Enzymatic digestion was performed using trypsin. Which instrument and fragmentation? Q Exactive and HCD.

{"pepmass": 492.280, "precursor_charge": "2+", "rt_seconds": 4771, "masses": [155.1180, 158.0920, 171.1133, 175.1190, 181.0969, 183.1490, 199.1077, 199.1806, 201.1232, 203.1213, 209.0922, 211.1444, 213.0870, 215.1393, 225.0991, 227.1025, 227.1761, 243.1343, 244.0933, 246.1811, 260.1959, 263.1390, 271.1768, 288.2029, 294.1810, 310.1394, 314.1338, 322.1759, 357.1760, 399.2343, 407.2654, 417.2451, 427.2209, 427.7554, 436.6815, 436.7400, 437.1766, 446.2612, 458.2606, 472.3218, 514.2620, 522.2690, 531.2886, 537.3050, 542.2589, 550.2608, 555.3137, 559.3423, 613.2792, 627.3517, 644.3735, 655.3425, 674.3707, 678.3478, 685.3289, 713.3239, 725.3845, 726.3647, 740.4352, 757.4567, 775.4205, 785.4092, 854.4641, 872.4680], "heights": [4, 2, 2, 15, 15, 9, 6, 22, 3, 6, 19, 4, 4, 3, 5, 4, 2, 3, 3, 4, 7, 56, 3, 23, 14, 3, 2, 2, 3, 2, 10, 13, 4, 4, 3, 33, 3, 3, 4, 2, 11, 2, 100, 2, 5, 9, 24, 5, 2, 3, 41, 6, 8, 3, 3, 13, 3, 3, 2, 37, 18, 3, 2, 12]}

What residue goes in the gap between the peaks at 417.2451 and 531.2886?
Gap 114.0435: asparagine (N), residue mass 114.0429.

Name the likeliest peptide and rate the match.
EPLINELR (99%)

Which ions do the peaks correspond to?
158.0920 = y1-NH3, 175.1190 = y1, 183.1490 = int(PL-CO), 199.1077 = a2, 199.1806 = int(LI-CO), 209.0922 = b2-H2O, 211.1444 = int(PL), 215.1393 = int(EL-CO), 227.1025 = b2, 227.1761 = int(LI), 243.1343 = int(EL), 244.0933 = int(NE), 271.1768 = y2-NH3, 288.2029 = y2, 322.1759 = b3-H2O, 357.1760 = int(INE), 399.2343 = y3-H2O, 417.2451 = y3, 427.7554 = y7++, 514.2620 = y4-NH3, 531.2886 = y4, 627.3517 = y5-NH3, 644.3735 = y5, 678.3478 = b6-H2O, 740.4352 = y6-NH3, 757.4567 = y6
Probably co-isolated: SHPDIYPIPPDVK [z=3] - 225.0991 = b2, 246.1811 = y2, 437.1766 = b4, 458.2606 = y4, 550.2608 = b5, 555.3137 = y5, 713.3239 = b6